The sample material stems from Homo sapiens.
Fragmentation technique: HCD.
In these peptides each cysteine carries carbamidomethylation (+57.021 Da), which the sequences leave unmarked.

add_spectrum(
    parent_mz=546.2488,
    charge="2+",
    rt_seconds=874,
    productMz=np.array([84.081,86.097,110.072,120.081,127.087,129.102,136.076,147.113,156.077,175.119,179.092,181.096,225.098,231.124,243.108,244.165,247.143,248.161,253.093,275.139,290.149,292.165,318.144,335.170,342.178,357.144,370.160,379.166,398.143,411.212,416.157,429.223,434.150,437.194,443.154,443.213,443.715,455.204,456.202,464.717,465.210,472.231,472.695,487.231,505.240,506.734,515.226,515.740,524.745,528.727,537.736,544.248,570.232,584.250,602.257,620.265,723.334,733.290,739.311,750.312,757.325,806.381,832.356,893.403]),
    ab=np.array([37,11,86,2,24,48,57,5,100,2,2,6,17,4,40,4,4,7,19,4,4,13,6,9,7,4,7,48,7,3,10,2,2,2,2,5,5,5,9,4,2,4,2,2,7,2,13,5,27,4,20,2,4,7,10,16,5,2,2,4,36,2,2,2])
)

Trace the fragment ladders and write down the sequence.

The neutral mass calculated from the precursor m/z 546.2488 and charge 2+ is 1090.483 Da.

y fragments, read from the C-terminus, starting with one water and one proton (19.018):
y1 156.077: +137.059 = H
y2 243.108: +87.031 = S
y3 342.178: +99.070 = V
y4 505.240: +163.062 = Y
y5 620.265: +115.025 = D
y6 757.325: +137.060 = H
Final y -> MH+: 334.17 = a gap, not read here

b series, reading in from the N-terminus, initial value a proton (1.007):
b? 335.170: +334.163 = a gap, not read here
b? 472.231: +137.061 = H
b? 750.312: +278.081 = a gap, perhaps D + Y, or M + M(+15.99)
Between the last b ion and the whole peptide (MH+ - H2O): 323.17 = a gap, not read here

These singly charged ions give only part of the sequence: [gap 334.163]HDYVSH.

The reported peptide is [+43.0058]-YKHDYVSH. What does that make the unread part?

[+43.0058]-YK weighs 334.164, for the gap of 334.163.
The whole peptide comes to 1090.483 Da, against 1090.483 measured.

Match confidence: 98%
Explained peaks:
- 84.081: Imm-K-NH3
- 110.072: Imm-H
- 136.076: Imm-Y
- 156.077: y1
- 225.098: y2-H2O
- 243.108: y2
- 253.093: internal HD
- 318.144: b2-NH3
- 335.170: b2
- 342.178: y3
- 370.160: y6-H2O^2
- 379.166: y6^2
- 416.157: internal HDY
- 443.213: y7^2
- 443.715: y7^2 13C
- 455.204: b3-NH3
- 472.231: b3
- 487.231: y4-H2O
- 505.240: y4
- 515.226: internal HDYV
- 537.736: parent-NH3^2
- 544.248: internal KHDY
- 570.232: b4-NH3
- 602.257: y5-H2O
- 620.265: y5
- 733.290: b5-NH3
- 739.311: y6-H2O
- 750.312: b5
- 757.325: y6
- 832.356: b6-NH3